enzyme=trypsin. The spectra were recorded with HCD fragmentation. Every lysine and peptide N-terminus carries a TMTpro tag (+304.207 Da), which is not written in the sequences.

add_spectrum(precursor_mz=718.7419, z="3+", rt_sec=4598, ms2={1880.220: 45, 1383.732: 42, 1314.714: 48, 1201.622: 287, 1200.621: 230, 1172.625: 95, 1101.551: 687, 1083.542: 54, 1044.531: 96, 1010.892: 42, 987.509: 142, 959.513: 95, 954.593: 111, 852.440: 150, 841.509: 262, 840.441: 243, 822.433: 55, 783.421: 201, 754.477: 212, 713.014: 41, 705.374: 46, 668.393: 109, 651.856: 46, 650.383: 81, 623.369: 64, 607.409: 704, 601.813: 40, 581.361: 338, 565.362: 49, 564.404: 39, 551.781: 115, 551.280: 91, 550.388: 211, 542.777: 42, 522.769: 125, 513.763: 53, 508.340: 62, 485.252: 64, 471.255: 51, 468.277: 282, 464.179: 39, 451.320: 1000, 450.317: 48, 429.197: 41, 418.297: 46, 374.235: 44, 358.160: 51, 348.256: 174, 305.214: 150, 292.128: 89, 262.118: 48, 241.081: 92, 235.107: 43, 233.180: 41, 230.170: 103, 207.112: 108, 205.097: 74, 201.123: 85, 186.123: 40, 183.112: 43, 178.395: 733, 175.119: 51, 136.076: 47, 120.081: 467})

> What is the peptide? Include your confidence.
YLSN[Deamidated]GFGGVLSFGVK
Match confidence: 0.99
Next best: n/a

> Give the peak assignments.
- 451.320: y1
- 550.388: y2
- 607.409: y3
- 754.477: y4
- 841.509: y5
- 954.593: y6
- 468.277: b1
- 581.361: b2
- 668.393: b3
- 783.421: b4
- 840.441: b5
- 987.509: b6
- 1044.531: b7
- 1101.551: b8
- 1200.621: b9
- 650.383: b3-H2O
- 822.433: b5-H2O
- 1083.542: b8-H2O
- 959.513: a6
- 1172.625: a9
- 183.112: internal-LS-H2O
- 201.123: internal-LS
- 205.097: internal-GF
- 207.112: internal-SF-CO
- 235.107: internal-SF
- 262.118: internal-GFG
- 292.128: internal-SFG
- 120.081: imm(F)
- 136.076: imm(Y)
- 305.214: intact tag
- 1201.622: b9 isotope

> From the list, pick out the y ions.
y1, y2, y3, y4, y5 and y6.

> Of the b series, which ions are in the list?
b1, b2, b3, b4, b5, b6, b7, b8 and b9.